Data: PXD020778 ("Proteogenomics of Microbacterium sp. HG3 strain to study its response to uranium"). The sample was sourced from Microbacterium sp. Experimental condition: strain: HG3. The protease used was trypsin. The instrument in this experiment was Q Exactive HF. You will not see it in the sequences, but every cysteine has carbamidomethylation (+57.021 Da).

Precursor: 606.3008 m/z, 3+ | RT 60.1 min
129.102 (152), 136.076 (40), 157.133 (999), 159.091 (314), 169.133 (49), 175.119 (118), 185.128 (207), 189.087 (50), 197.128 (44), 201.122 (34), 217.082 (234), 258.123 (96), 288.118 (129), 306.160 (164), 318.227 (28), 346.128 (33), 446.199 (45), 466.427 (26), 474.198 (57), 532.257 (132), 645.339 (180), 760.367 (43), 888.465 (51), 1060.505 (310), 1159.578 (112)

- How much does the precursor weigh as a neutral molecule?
  From (m/z − 1.00728) × 3 we get 1815.881 Da.

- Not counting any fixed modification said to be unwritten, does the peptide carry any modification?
  No, there is none to report.

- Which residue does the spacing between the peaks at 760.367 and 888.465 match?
  The gap is 128.098, which matches lysine (K), residue mass 128.095.

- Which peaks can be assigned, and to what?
  a2 157.13
imm(W) 159.09
y9 1060.51
SE internal 217.08
b2 185.13
y5 645.34
y2 306.16
y4 532.26
SEA internal 288.12
y1 175.12
y10 1159.58
AW internal 258.12
SEAW internal 474.20
y7 888.47
SE-CO internal 189.09
y6 760.37
IS internal 201.12

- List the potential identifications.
  AISEAWVGDKDLPEMR
Posterior probability: 99%

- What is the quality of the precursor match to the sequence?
  Error -1.1 ppm vs. calculated m/z 606.3015.

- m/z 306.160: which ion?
  The signal at m/z 306.160 corresponds to y2, namely the last 2 residues (MR), charge 1+.